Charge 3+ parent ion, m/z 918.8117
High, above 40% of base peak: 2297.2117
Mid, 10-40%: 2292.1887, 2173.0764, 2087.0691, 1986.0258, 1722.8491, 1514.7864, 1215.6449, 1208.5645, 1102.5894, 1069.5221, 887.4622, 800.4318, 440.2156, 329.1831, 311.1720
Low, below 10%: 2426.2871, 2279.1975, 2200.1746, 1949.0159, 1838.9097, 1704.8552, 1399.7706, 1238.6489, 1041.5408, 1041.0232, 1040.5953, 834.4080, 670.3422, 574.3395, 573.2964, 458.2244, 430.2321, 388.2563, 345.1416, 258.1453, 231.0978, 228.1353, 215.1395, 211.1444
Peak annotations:
* 211.1444 = internal PL
* 215.1395 = internal IT
* 228.1353 = b3
* 231.0978 = internal TE
* 258.1453 = y2-NH3
* 311.1720 = b4-H2O
* 329.1831 = b4
* 388.2563 = y3
* 430.2321 = a5
* 440.2156 = b5-H2O
* 458.2244 = b5
* 574.3395 = y4
* 670.3422 = internal PLTTEQ
* 800.4318 = y6
* 887.4622 = y7
* 1069.5221 = y9-H2O
* 1215.6449 = y10
* 1399.7706 = y12
* 1514.7864 = y13
* 1986.0258 = y17
* 2087.0691 = y18
* 2200.1746 = y19
* 2279.1975 = y20-H2O
* 2297.2117 = y20
* 2426.2871 = y21
Proposed peptide: GGITEPLTTEQIDALKAESPEWLQK
Conf.: 99%
Modified residues: none
Calculated monoisotopic mass: 2753.4123 Da
Explained intensity: 69%
Bond coverage: 13 of 24
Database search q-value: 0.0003
From protein: Uncharacterized protein (SRIMR7_33825, A0ABY3Z9Z1)
Residues: 89-113
Species: Streptomyces rimosus
Precursor neutral mass: 2753.413 Da
Order not fixed by the main ion series: G1-I3, T9-I12, A14-L15, K16-E18, P20-E21, L23-K25

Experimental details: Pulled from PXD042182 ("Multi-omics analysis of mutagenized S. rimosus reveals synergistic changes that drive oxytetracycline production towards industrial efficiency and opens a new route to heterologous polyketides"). Organism of origin: Streptomyces rimosus subsp. rimosus. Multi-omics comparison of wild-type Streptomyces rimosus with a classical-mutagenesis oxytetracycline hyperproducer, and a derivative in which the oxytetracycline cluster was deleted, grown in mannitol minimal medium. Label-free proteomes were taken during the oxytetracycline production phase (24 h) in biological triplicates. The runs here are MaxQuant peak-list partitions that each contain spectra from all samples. Enzyme: trypsin. Mass spectrometer: Q Exactive HF. Peaks come from MaxQuant's processed lists, in which most multiply charged fragments are given as 1+.